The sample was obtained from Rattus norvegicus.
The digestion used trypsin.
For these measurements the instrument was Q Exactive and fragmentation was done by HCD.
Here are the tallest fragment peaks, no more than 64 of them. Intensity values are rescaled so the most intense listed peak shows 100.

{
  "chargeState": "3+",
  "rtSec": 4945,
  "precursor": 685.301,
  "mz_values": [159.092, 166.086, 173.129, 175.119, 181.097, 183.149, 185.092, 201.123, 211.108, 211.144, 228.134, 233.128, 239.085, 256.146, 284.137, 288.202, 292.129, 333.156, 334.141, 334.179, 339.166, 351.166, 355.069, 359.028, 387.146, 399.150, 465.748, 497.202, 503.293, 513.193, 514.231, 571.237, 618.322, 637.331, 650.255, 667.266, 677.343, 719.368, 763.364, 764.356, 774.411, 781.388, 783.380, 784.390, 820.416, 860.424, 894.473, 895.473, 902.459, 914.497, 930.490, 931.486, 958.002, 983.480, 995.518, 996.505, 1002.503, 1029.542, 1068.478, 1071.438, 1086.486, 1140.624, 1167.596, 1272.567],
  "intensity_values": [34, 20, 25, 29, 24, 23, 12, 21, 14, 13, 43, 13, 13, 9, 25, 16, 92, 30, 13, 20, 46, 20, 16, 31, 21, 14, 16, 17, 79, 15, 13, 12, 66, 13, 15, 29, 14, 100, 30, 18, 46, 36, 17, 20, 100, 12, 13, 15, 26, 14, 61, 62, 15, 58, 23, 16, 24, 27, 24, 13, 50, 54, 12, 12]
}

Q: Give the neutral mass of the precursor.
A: The m/z less the proton mass (1.00728), all multiplied by 3, is 2052.881 Da.

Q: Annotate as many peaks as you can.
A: 175.119 y1, 288.202 y2, 503.293 y4, 618.322 y5, 719.368 y6, 820.416 y7, 983.480 y8, 1086.486 y9, 1272.567 y10, 513.193 b5, 1068.478 y9-18, 667.266 b7-18, 387.146 int(PWC), 399.150 int(PDGE), 571.237 int(PDGETA), 159.092 W immonium

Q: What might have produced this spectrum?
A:
* NPDGETAPWCYTTDSQLR | firm

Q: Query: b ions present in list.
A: b5.

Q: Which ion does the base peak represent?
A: The peak at m/z 820.416 is assigned to y7, which represents the last 7 residues (TTDSQLR), charge 1+.

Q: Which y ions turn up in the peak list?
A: y1, y2, y4, y5, y6, y7, y8, y9 and y10.

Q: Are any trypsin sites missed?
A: None were missed.